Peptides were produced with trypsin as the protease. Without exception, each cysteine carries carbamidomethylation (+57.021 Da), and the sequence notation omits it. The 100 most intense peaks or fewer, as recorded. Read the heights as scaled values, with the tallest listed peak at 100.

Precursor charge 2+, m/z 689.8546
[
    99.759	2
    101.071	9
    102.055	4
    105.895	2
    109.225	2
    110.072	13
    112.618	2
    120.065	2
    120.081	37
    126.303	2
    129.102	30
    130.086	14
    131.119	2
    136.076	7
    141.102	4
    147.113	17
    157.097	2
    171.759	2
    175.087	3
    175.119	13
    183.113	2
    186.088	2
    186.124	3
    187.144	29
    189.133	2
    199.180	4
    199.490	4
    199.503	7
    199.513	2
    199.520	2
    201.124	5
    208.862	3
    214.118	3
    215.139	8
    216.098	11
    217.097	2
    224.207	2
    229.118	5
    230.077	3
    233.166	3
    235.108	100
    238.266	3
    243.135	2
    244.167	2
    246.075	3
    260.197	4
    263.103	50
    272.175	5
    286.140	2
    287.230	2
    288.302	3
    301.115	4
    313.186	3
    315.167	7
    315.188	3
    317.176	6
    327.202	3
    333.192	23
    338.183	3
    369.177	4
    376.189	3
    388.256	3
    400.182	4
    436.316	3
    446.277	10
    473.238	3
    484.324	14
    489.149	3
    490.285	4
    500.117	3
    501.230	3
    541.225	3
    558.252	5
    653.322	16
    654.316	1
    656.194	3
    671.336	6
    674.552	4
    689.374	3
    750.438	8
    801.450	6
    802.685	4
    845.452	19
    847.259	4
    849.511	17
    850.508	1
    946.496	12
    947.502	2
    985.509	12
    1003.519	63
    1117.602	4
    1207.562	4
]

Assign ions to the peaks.
| m/z | ion |
|---|---|
| 102.06 | immonium E |
| 120.08 | immonium F |
| 129.10 | y1-H2O |
| 130.09 | y1-NH3 |
| 147.11 | y1 |
| 186.12 | int. NV-CO |
| 214.12 | int. NV |
| 216.10 | int. GTG |
| 235.11 | a2 |
| 263.10 | b2 |
| 301.12 | int. GEN |
| 327.20 | int. NVI |
| 333.19 | y2 |
| 376.19 | b3 |
| 400.18 | int. GENV |
| 446.28 | y3 |
| 845.45 | y7 |
| 946.50 | y8 |
| 947.50 | y8 M+1 |
| 985.51 | y9-H2O |
| 1003.52 | y9 |

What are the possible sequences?
DFIGTGENVIWK 99%

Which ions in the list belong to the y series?
y1, y2, y3, y7, y8 and y9.

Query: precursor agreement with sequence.
Expected m/z 689.8537; deviation +1.3 ppm.

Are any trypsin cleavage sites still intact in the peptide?
Zero missed sites.

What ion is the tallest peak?
m/z 235.108 is identified as a2, representing the first 2 residues (DF), charge 1+, minus CO.